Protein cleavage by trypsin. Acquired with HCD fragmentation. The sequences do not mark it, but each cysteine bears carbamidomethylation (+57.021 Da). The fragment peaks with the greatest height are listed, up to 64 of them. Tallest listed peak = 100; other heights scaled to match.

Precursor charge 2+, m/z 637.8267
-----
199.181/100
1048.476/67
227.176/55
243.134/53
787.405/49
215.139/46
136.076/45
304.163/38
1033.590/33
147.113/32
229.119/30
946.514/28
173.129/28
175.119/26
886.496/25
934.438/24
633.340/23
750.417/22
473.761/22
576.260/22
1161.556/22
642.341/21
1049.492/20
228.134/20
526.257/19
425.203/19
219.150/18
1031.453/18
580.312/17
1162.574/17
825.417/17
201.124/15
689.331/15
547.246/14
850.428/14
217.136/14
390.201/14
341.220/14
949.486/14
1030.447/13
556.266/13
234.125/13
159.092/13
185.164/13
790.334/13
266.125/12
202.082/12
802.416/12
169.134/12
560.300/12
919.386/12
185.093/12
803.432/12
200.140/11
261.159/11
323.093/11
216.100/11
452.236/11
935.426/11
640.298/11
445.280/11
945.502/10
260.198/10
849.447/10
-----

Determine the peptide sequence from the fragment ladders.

Since the precursor at m/z 637.8267 has charge 2+, its neutral mass is 1273.639 Da.

y series | from C-terminus | start H2O + H+ (19.018):
y1 147.113: +128.095 = K
y3 425.203: +278.090 = a mass that would fit D + Y, or F + M, or M + M(+15.99)
y4 526.257: +101.054 = T
y5 640.298: +114.041 = N
y7 934.438: +294.140 = perhaps F + F
y8 1048.476: +114.038 = N
y9 1161.556: +113.080 = L/I
Spacing between the final y ion and MH+: 113.09 = L/I

The b ions, taken from the N-terminus, build up from a proton (1.007):
b2 227.176: +226.169 = perhaps L/I + L/I
b3 341.220: +114.044 = N

From these steps alone: LLN<gap 294.140>NT<gap 278.090>K. L = Leu or Ile.

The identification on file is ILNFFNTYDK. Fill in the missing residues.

The gap of 294.140 is FF, calculated 294.137.
The gap of 278.090 is YD, calculated 278.090.
Total: 1273.634 Da calculated, 1273.639 Da from the precursor.

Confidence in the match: almost certain
Peak identities: y1 (147.113), y3 (425.203), y4 (526.257), y5 (640.298), y7 (934.438), y8 (1048.476), y9 (1161.556), b2 (227.176), b3 (341.220), y8-H2O (1030.447), y8-NH3 (1031.453), a2 (199.181), imm(Y) (136.076)